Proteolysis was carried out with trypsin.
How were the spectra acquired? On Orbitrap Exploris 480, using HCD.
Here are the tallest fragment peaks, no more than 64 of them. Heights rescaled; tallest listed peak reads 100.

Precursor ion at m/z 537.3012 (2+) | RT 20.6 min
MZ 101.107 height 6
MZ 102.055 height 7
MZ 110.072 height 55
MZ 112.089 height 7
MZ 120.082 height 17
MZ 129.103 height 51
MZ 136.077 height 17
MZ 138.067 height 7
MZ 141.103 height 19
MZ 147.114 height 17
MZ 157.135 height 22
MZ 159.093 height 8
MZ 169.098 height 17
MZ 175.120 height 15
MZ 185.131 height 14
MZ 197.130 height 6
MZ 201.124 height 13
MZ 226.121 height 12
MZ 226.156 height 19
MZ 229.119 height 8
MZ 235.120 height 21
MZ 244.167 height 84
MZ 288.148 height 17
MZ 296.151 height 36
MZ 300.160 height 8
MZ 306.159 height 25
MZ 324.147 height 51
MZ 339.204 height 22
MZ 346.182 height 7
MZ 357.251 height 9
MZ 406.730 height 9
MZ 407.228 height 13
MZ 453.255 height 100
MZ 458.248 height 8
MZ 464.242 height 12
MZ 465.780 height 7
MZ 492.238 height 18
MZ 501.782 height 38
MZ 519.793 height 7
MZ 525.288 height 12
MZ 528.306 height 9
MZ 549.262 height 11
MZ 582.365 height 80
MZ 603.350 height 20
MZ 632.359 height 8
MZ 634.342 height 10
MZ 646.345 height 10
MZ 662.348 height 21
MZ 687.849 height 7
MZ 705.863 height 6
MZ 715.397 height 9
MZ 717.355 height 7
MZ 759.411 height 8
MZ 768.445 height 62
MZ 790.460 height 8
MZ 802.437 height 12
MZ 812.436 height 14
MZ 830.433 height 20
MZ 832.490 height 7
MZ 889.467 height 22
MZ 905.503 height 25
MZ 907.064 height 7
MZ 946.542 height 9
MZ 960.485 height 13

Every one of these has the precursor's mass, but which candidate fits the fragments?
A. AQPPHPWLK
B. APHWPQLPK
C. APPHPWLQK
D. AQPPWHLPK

APHWPQLPK, candidate B.

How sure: very high
Identified fragments: {"immonium K": 101.107, "immonium H": 110.072, "y1-H2O": 129.103, "a2": 141.103, "y1": 147.114, "immonium W": 159.093, "b2": 169.098, "int(PQ)": 226.121, "y2-H2O": 226.156, "int(PH)": 235.120, "y2": 244.167, "b3-H2O": 288.148, "int(HW-CO)": 296.151, "b3": 306.159, "int(HW)": 324.147, "int(PQL)": 339.204, "y3": 357.251, "y7^2": 453.255, "a4": 464.242, "b4": 492.238, "y8^2": 501.782, "int(WPQL)": 525.288, "int(HWPQ)": 549.262, "y5": 582.365, "b6": 717.355, "y6": 768.445, "a7": 802.437, "b7": 830.433, "y7": 905.503}